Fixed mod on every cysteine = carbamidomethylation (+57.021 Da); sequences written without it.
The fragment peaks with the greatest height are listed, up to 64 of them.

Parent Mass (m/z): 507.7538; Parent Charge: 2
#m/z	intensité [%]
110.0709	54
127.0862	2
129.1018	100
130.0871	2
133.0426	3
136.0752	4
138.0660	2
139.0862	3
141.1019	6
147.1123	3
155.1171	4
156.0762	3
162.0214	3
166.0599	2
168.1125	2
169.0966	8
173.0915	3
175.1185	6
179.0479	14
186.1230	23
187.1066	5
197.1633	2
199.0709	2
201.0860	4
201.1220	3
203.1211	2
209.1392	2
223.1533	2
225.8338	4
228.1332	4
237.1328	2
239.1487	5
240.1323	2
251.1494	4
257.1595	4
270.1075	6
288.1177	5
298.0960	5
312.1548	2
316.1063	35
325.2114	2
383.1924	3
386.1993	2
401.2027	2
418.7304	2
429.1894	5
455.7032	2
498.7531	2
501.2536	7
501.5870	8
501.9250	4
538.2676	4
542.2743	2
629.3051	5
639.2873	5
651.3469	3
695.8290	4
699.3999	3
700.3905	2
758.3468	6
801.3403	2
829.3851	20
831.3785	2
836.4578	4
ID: GKAESLIHC (high)
Theoretical neutral mass: 1013.4964 Da
Matched intensity: 53%
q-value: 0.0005
From protein: PHD finger protein 10 (PHF10, Q8WUB8)
Location: 393-401
Species: Homo sapiens
Neutral mass: 1013.493 Da
Residues whose order the peaks leave open: G1-K2
Assignments: 110.07 (immonium H); 133.04 (immonium C(cam)); 168.11 (b2-H2O); 169.10 (b2-NH3); 173.09 (int AE-CO); 179.05 (y1); 186.12 (b2); 201.09 (int AE); 201.12 (int SL); 223.15 (int IH-CO); 239.15 (b3-H2O); 240.13 (b3-NH3); 251.15 (int IH); 257.16 (b3); 270.11 (int AES-H2O); 288.12 (int AES); 298.10 (y2-H2O); 316.11 (y2); 386.20 (b4); 401.20 (int AESL); 418.73 (b8 2+); 429.19 (y3); 498.75 (parent-H2O 2+); 542.27 (y4); 629.31 (y5); 699.40 (b7); 758.35 (y6); 829.39 (y7); 836.46 (b8)

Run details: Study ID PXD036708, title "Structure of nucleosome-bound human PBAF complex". Sampled organism(s): Homo sapiens. Sample details: strain: Expi293F; material: purified recombinant PBAF complex bound to acetylated nucleosome; treatment: DSS cross-linking with ADP-BeF3. Enzyme: trypsin. Spectra were recorded on Q Exactive using HCD fragmentation.